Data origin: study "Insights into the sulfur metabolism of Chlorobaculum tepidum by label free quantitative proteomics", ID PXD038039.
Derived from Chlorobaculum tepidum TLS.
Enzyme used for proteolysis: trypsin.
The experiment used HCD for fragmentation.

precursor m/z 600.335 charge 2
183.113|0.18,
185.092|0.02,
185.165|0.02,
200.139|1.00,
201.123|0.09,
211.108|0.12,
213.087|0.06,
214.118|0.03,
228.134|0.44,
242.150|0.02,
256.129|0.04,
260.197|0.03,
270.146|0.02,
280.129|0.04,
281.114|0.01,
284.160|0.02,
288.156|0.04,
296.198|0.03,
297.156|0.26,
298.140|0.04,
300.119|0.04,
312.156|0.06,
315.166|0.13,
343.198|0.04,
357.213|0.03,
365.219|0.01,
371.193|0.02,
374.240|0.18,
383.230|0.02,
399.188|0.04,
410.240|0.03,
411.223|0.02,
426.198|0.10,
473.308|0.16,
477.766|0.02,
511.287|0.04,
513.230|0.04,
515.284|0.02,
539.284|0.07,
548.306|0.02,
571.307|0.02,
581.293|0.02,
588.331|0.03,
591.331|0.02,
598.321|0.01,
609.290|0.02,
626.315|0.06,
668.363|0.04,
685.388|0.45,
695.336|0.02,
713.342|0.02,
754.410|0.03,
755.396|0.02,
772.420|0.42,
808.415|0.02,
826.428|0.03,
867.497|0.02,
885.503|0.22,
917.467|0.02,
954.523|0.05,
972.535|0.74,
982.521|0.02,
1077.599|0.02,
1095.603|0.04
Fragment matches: 260.197 = y2; 374.240 = y3; 473.308 = y4; 588.331 = y5; 685.388 = y6; 343.198 = y6++; 772.420 = y7; 885.503 = y8; 972.535 = y9; 228.134 = b2; 315.166 = b3; 515.284 = b5; 826.428 = b8; 357.213 = y3-NH3; 571.307 = y5-NH3; 668.363 = y6-NH3; 754.410 = y7-H2O; 755.396 = y7-NH3; 867.497 = y8-H2O; 954.523 = y9-H2O; 477.766 = y9-H2O++; 211.108 = b2-NH3; 297.156 = b3-H2O; 298.140 = b3-NH3; 410.240 = b4-H2O; 411.223 = b4-NH3; 808.415 = b8-H2O; 200.139 = a2; 591.331 = parent-H2O++; 183.113 = int(LS-H2O); 185.092 = int(SP); 201.123 = int(LS); 213.087 = int(PD); 214.118 = int(VN); 270.146 = int(SLS-H2O); 288.156 = int(SLS); 300.119 = int(SPD); 312.156 = int(PDV); 399.188 = int(SPDV); 426.198 = int(PDVN); 539.284 = int(PDVNL)
ID: NLSLSPDVNLK
Confidence: secure, 99%
Modifications: none
Molecular formula: C52H90N14O18
Theoretical neutral mass: 1198.6558 Da
Bonds covered: 8 of 10
Source protein: ATP-dependent zinc metalloprotease FtsH (ftsH-1, Q8KG41)
Residues: 383-393
Observed mass: 1198.655 Da